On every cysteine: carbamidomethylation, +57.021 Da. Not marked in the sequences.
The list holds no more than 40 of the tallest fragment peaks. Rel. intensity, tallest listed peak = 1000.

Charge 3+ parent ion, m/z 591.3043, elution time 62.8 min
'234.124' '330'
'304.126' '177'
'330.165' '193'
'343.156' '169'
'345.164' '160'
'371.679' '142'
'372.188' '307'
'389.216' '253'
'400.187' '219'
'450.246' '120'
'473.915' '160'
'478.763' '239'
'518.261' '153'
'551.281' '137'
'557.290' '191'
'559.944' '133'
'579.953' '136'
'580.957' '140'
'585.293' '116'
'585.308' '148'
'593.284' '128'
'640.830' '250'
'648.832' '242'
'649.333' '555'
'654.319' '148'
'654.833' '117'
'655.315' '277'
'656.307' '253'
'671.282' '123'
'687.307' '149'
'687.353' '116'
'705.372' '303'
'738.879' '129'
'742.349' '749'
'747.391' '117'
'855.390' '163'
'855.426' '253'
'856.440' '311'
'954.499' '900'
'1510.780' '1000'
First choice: NFTIDNIVLSHENQK
Confidence in the match: 0.99
PTMs: none | Theoretical neutral mass: 1770.8901 Da | Precursor mass error: +0.6 ppm | Cleavages seen: 9 of 14 | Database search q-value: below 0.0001 | Neutral mass: 1770.891 Da
Ions assigned: y13 at 1510.780, y8 at 954.499, y6 at 742.349, a2 at 234.124, y3-NH3 at 372.188, y12^2 at 705.372, y5 at 655.315, y3 at 389.216, y7 at 855.426, y11^2 at 648.832, int TID at 330.165, y4 at 518.261, b6-H2O at 687.307, y6^2 at 371.679, y13-NH3^2 at 747.391, p-H2O^3 at 585.293

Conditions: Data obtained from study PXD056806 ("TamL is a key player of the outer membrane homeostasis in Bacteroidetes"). Species: Flavobacterium johnsoniae. Sample conditions: medium: CYE medium. Proteins were cut into peptides with trypsin. Measured on timsTOF Pro.